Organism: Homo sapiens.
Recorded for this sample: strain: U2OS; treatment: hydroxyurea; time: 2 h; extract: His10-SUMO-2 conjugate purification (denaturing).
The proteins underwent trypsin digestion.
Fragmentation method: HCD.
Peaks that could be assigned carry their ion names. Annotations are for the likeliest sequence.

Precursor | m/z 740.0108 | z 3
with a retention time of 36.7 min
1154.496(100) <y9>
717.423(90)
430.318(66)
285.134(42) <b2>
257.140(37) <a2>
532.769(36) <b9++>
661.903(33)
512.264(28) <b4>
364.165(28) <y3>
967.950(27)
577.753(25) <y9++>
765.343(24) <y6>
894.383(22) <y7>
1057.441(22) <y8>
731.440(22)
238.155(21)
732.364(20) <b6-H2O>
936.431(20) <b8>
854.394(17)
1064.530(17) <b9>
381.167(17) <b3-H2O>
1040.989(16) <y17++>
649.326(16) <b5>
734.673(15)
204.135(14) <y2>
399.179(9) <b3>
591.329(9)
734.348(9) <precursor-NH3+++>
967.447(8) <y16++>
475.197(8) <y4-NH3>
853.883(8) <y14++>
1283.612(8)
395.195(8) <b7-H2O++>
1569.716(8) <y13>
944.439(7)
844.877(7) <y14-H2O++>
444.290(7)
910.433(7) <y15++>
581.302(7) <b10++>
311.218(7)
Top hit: HFNIHTGEKPYEC[Carbamidomethyl]LQC[Carbamidomethyl]GK, secure
PTMs: carbamidomethylation on C13 and carbamidomethylation on C16; Formula: C96H144N28O29S2; Monoisotopic mass: 2217.0095 Da; Error: +0.5 ppm; Bond coverage: 12 of 17; Protein: Zinc finger protein 460 (ZNF460, Q14592); Residues: 410-427; Protein's organism: Homo sapiens